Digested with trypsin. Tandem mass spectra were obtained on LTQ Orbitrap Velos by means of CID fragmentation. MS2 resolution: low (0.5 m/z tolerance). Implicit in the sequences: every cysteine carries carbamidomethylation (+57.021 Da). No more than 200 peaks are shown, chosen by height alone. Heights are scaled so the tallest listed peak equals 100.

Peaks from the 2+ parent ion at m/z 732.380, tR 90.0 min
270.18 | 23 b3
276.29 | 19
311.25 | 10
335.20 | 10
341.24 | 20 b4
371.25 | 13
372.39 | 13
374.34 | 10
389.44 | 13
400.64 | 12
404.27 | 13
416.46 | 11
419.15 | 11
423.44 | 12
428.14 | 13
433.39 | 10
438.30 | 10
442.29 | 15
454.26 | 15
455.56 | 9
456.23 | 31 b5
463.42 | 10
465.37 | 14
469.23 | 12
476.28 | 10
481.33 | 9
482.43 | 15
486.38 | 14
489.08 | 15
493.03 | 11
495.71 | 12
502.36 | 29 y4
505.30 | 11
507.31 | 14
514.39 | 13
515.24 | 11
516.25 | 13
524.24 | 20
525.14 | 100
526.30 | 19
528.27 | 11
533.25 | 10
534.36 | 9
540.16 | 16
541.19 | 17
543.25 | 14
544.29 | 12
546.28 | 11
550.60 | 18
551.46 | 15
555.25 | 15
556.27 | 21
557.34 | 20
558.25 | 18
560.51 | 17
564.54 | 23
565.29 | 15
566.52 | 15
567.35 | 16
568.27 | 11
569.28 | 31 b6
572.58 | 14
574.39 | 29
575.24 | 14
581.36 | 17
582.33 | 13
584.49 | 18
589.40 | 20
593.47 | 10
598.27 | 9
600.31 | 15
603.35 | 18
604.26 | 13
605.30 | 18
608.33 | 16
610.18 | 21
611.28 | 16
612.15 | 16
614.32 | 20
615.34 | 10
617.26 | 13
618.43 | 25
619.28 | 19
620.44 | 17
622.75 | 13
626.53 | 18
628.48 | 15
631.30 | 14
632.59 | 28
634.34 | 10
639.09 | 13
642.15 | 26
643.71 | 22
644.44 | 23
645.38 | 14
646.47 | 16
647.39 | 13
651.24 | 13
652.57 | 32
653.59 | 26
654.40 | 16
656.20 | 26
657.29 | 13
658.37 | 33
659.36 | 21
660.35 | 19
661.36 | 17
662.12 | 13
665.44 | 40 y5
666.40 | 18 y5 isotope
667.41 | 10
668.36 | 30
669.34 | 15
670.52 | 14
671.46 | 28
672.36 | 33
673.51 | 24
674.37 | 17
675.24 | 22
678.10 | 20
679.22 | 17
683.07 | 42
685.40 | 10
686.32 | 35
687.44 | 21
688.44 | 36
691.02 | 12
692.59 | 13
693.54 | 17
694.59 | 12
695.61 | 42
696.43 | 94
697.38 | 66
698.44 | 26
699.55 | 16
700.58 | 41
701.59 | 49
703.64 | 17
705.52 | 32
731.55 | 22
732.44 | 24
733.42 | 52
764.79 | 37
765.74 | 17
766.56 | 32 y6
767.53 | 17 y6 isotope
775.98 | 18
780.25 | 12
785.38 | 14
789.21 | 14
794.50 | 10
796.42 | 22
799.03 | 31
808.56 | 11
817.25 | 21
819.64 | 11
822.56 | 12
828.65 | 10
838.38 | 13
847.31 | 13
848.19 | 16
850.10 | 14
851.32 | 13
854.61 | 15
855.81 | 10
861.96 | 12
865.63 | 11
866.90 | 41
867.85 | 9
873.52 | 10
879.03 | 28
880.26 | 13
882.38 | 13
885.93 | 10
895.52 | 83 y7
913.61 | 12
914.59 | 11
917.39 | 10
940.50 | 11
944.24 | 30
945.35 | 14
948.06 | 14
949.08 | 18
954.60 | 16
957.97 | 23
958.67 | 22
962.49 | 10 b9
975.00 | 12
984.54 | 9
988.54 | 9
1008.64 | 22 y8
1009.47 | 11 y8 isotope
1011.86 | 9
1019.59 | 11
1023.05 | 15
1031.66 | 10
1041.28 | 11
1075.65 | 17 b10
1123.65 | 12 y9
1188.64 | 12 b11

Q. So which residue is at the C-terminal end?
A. Residue: lysine (K).

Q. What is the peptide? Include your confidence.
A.
1. [Formyl]-LAGADIETYLLEK (very likely, 90%)